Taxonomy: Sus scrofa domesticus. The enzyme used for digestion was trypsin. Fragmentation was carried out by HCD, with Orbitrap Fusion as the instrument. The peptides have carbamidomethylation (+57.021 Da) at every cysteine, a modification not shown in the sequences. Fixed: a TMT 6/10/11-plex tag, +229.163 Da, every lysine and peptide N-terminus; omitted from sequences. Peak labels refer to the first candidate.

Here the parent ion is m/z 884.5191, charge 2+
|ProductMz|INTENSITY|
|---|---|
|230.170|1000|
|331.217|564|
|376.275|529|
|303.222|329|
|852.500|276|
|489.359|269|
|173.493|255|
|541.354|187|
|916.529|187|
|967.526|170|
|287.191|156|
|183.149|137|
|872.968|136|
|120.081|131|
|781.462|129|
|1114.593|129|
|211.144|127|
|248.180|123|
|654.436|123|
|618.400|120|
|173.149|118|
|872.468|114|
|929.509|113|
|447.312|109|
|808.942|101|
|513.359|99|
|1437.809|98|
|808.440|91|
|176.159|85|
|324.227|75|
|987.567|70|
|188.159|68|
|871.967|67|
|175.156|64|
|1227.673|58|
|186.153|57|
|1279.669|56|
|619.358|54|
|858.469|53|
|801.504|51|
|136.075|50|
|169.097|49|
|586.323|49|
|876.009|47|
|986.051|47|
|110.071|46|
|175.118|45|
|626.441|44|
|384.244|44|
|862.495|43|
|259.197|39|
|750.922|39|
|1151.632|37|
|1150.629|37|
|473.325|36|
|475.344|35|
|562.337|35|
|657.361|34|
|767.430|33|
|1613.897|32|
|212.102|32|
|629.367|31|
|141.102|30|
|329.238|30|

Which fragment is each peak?
120.08 = immonium F, 136.08 = immonium Y, 183.15 = int. PI-CO, 211.14 = int. PI, 230.17 = tag ion, 303.22 = a1, 324.23 = int. PIL, 331.22 = b1, 376.28 = y1, 489.36 = y2, 513.36 = a3, 541.35 = b3, 586.32 = int. PILFD, 618.40 = y3, 626.44 = a4, 654.44 = b4, 657.36 = int. PILFDA, 781.46 = y4, 801.50 = b5, 852.50 = y5, 876.01 = parent-NH3++, 916.53 = b6, 967.53 = y6, 987.57 = b7, 1114.59 = y7, 1150.63 = b8, 1151.63 = b8 13C, 1227.67 = y8, 1279.67 = b9, 1437.81 = y10

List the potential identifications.
TPILFDAYEIK
Chance of being right: 99%

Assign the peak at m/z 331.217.
m/z 331.217 is labelled b1, which refers to the first residue (T), charge 1+.

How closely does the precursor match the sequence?
Expected m/z 884.5185; deviation +0.7 ppm.